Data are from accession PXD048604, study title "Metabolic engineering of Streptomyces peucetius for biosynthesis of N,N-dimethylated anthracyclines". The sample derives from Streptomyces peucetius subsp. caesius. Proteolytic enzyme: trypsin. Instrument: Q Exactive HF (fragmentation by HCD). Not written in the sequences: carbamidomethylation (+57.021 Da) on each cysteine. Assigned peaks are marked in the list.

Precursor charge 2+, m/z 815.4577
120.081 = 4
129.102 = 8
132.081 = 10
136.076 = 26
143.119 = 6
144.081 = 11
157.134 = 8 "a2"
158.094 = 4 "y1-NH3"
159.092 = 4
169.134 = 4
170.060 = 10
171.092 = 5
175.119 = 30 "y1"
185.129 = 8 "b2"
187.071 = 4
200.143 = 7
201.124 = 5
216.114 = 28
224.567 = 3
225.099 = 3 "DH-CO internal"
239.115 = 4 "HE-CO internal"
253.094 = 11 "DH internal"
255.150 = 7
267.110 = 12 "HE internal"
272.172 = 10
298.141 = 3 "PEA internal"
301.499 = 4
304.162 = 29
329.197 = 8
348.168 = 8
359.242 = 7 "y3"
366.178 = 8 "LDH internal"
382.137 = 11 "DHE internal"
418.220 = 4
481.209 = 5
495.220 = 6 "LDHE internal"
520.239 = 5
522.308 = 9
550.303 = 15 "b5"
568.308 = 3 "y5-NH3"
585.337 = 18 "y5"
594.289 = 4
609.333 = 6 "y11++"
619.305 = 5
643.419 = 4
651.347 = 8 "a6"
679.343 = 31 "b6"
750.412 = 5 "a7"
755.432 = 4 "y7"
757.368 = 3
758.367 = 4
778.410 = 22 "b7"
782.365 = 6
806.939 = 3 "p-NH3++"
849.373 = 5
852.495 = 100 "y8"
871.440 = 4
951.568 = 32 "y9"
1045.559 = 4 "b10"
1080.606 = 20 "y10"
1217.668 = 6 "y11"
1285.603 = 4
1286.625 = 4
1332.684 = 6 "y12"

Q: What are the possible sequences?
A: ALLDHEVPGIPEAIR (99%)